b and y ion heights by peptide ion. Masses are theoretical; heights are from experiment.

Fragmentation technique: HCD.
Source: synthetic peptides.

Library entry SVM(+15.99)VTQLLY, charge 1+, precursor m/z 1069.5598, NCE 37
182.081 (2) y1+
187.108 (24) b2+
295.165 (3) y2+
334.143 (100) b3+
433.212 (16) b4+
534.259 (9) b5+
662.318 (2) b6+
775.402 (2) b7+

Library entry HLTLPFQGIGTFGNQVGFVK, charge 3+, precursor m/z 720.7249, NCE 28
147.113 (20) y1+
197.128 (1) y3++
246.181 (20) y2+
251.150 (21) b2+
281.671 (24) b5++
352.198 (7) b3+
355.205 (7) b6++
393.250 (10) y3+
396.224 (1) y7++
419.235 (23) b7++
447.745 (71) b8++
450.271 (35) y4+
465.282 (59) b4+
498.269 (11) y9++
504.287 (12) b9++
532.798 (7) b10++
548.793 (5) y10++
549.340 (19) y5+
562.335 (7) b5+
577.304 (2) y11++
583.322 (6) b11++
633.846 (7) y12++
677.398 (8) y6+
685.367 (2) b13++
709.403 (44) b6+
726.386 (2) y14++
791.441 (16) y7+
806.418 (9) b15++
837.462 (23) b7+
848.462 (88) y8+
855.952 (6) b16++
894.483 (100) b8+
995.531 (41) y9+
1007.567 (23) b9+
1064.589 (10) b10+
1096.579 (21) y10+
1153.600 (73) y11+
1165.636 (8) b11+
1266.684 (2) y12+
1323.706 (13) y13+

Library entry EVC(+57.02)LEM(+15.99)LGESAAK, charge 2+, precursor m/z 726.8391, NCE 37
147.113 (42) y1+
218.150 (51) y2+
229.118 (24) b2+
289.187 (33) y3+
376.219 (90) y4+
389.149 (36) b3+
502.233 (3) b4+
505.262 (21) y5+
562.283 (100) y6+
631.276 (3) b5+
675.367 (57) y7+
822.403 (33) y8+
951.445 (40) y9+
1064.529 (17) y10+
1224.560 (7) y11+

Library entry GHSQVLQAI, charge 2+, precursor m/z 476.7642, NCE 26
132.102 (67) y1+
195.088 (9) b2+
203.139 (88) y2+
282.120 (5) b3+
311.669 (38) b6++
331.198 (13) y3+
375.698 (37) b7++
410.178 (14) b4+
411.217 (27) b8++
444.282 (5) y4+
509.247 (74) b5+
622.331 (78) b6+
750.389 (100) b7+
821.426 (68) b8+

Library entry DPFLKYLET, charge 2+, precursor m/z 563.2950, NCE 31
120.066 (100) y1+
213.087 (71) b2+
249.108 (11) y2+
360.155 (87) b3+
473.239 (37) b4+
505.781 (15) y8++
601.334 (12) b5+
653.350 (46) y5+
764.398 (47) b6+
766.435 (43) y6+
877.482 (31) b7+
913.503 (26) y7+
1006.524 (15) b8+

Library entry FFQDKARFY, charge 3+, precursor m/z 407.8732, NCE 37
182.081 (15) y1+
295.144 (2) b2+
329.150 (14) y2+
342.695 (9) y5++
400.208 (5) y6++
464.238 (4) y7++
485.251 (28) y3+
537.772 (7) y8++
556.288 (98) y4+
684.383 (89) y5+
799.410 (100) y6+
927.468 (16) y7+

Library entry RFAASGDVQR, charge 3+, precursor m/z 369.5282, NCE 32
175.119 (70) y1+
303.178 (80) y2+
304.177 (34) b2+
375.214 (94) b3+
402.246 (100) y3+
446.251 (83) b4+
517.273 (54) y4+
533.283 (7) b5+
574.294 (60) y5+
590.305 (13) b6+
661.326 (31) y6+
705.331 (35) b7+

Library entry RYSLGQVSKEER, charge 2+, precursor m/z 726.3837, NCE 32
175.119 (66) y1+
304.162 (100) y2+
320.172 (4) b2+
407.204 (4) b3+
433.204 (5) y3+
520.288 (5) b4+
574.807 (7) b10++
639.328 (10) b11++
648.331 (17) y5+
705.368 (15) b6+
804.436 (12) b7+
891.468 (11) b8+
932.480 (10) y8+
1019.563 (13) b9+
1045.564 (6) y9+
1132.596 (15) y10+
1148.606 (51) b10+
1277.648 (29) b11+
1295.659 (36) y11+

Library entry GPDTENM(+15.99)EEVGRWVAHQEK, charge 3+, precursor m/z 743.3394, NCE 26
155.081 (25) b2+
270.108 (62) b3+
371.156 (25) b4+
500.199 (25) b5+
555.794 (38) y9++
605.328 (25) y10++
734.371 (38) y12++
807.888 (25) y13++
864.910 (100) y14++
929.431 (88) y15++
979.955 (100) y16++
1037.468 (75) y17++

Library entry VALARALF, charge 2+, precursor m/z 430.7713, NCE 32
166.086 (10) y1+
171.113 (25) b2+
279.170 (1) y2+
345.719 (1) y6++
506.309 (6) y4+
511.335 (3) b5+
577.346 (40) y5+
582.372 (5) b6+
690.430 (100) y6+
695.456 (5) b7+
761.467 (76) y7+

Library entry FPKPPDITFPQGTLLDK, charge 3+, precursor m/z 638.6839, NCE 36
147.113 (13) y1+
245.128 (8) b2+
262.140 (23) y2+
295.181 (3) y5++
341.682 (6) b6++
373.223 (9) b3+
375.224 (17) y3+
436.248 (72) y8++
448.747 (4) b8++
470.276 (4) b4+
488.308 (12) y4+
589.356 (5) y5+
646.377 (44) y6+
682.356 (23) b6+
771.414 (3) y14++
774.436 (18) y7+
795.440 (16) b7+
871.488 (100) y8+
896.488 (29) b8+
1018.557 (9) y9+
1043.556 (13) b9+

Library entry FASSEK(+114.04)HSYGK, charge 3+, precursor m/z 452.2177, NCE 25
147.113 (1) y1+
204.134 (4) y2+
219.113 (14) b2+
306.145 (1) b3+
367.198 (2) y3+
417.217 (3) y6++
454.230 (5) y4+
481.738 (3) y7++
525.254 (11) y8++
568.770 (100) y9++
576.259 (1) b9++
591.289 (5) y5+
604.289 (57) y10++
833.426 (2) y6+
962.469 (1) y7+

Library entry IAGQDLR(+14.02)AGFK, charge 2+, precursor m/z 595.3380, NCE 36
147.113 (25) y1+
185.128 (47) b2+
242.150 (12) b3+
294.181 (6) y2+
351.203 (4) y3+
353.224 (4) y6++
422.240 (11) y4+
474.767 (8) y8++
503.277 (67) y9++
538.796 (85) y10++
592.357 (9) y5+
705.441 (73) y6+
820.468 (46) y7+
896.495 (3) b9+
948.526 (18) y8+
1005.548 (100) y9+
1043.563 (10) b10+
1076.585 (65) y10+

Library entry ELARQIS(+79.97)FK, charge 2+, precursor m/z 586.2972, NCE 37
147.113 (100) y1+
243.134 (21) b2+
294.181 (23) y2+
314.171 (2) b3+
356.211 (3) b6++
470.272 (35) b4+
598.331 (47) b5+
711.415 (25) b6+